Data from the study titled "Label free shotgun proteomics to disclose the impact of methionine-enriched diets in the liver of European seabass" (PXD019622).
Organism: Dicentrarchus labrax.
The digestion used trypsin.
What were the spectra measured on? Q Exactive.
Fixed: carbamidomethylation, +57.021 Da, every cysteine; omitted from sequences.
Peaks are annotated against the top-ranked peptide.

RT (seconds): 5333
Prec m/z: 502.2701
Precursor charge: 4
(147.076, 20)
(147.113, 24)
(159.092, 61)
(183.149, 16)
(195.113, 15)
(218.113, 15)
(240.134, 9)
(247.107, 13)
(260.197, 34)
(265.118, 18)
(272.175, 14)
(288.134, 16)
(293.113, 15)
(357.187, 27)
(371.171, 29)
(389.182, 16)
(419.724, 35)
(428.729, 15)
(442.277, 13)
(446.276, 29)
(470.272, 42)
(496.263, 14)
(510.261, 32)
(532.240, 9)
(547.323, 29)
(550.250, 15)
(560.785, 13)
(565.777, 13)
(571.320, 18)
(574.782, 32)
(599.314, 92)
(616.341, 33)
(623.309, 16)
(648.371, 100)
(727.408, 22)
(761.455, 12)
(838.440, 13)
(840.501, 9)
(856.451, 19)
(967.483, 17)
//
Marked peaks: 147.11 (y1); 260.20 (y2); 446.28 (y3); 547.32 (y4); 648.37 (y5); 761.46 (y6); 357.19 (b3); 470.27 (b4); 599.31 (b5); 727.41 (b6); 856.45 (b7); 428.73 (b7++); 510.26 (b8++); 574.78 (b9++); 623.31 (b10++); 840.50 (y7-H2O); 838.44 (b7-H2O); 419.72 (b7-H2O++); 565.78 (b9-H2O++); 442.28 (a4); 571.32 (a5); 265.12 (int(EY-CO)); 288.13 (int(TW)); 293.11 (int(EY)); 371.17 (int(TTW-H2O)); 389.18 (int(TTW)); 550.25 (int(EKEY)); 159.09 (immonium W)
Plausible peptides:
#1 REALEKEYEPLTTWLK (high)
Mods: none
Calculated monoisotopic mass: 2005.0520 Da
Precursor mass error: -0.4 ppm
Matched intensity: 81%
Observed mass: 2005.051 Da
Residues the ladder does not order: R1-A3